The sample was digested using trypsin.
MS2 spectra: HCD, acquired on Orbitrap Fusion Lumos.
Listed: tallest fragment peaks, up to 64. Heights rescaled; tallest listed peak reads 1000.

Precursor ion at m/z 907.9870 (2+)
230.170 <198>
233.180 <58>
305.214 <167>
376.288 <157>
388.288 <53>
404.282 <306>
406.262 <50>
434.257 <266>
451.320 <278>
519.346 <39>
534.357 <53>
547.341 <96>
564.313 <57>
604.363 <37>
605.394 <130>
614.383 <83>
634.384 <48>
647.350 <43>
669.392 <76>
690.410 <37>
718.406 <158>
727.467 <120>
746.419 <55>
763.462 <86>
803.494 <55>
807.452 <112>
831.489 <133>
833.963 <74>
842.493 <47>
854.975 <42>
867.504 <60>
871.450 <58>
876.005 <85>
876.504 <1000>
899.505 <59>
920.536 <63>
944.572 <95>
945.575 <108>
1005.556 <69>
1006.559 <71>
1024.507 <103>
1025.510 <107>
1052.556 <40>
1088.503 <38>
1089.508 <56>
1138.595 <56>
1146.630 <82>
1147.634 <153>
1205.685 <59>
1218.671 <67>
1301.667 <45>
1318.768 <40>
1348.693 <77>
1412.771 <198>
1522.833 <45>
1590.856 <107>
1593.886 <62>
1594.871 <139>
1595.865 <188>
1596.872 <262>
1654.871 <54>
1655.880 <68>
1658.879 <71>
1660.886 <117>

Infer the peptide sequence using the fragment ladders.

Precursor (2+) at m/z 907.9870: neutral mass 1813.959 Da.

In the y series, reading runs from the C-terminus and begins at water plus a proton (19.018):
y1 451.320: +432.302 = K(+304.21)
y2 614.383: +163.063 = Y
y3 727.467: +113.084 = L/I
y4 842.493: +115.026 = D
y5 1005.556: +163.063 = Y
Beyond the last y ion, up to the whole peptide (MH+): 809.41 = a gap (residues unknown)

The b ions, taken from the N-terminus, build up from a proton (1.007):
b1 404.282: +403.275 = V with the terminal +304.21
b2 564.313: +160.031 = C(+57.02)
b 1088.503: +524.190 = a gap (residues unknown)
Whole peptide (MH+, less water) minus the last b ion: 708.45 = a gap (residues unknown)

Given the precursor mass, the b ion at 564.313 and the y ion at 1005.556 break bonds that are 246.11 apart: a gap, perhaps M(+15.99) + V

Partial sequence: [TMTpro]-VC[Carbamidomethyl](246.11 Da)YDLYK[TMTpro]. L stands for leucine or isoleucine, which have the same mass.

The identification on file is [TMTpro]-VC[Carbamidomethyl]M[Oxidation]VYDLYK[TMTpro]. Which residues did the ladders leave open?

- M[Oxidation]V: calculated 246.104, observed 246.11
Calculated mass 1813.960 Da; observed 1813.959 Da.

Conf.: high
Peak assignments:
mz,ion
305.214,cleaved tag
376.288,a1
404.282,b1
451.320,y1
564.313,b2
614.383,y2
647.350,b3-CH4SO
727.467,y3
746.419,b4-CH4SO
842.493,y4
1005.556,y5
1006.559,y5 isotope
1024.507,b6-CH4SO
1025.510,b6-CH4SO isotope
1088.503,b6